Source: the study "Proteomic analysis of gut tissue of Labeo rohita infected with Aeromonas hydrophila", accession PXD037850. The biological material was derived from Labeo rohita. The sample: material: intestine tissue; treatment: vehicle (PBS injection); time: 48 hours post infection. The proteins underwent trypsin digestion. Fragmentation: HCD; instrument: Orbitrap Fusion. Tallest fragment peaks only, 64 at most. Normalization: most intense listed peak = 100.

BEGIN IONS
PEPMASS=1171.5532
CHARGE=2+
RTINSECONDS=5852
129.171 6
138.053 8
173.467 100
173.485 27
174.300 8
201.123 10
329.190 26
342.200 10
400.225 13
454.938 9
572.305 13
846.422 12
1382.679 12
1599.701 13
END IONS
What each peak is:
ion	m/z
y3	329.190
y4	400.225
y6	572.305
y13	1382.679
b3	342.200
a2	201.123
ID: DLITSDVTDTSFMASWTAAPGR
Certainty: 60%
Close rivals: none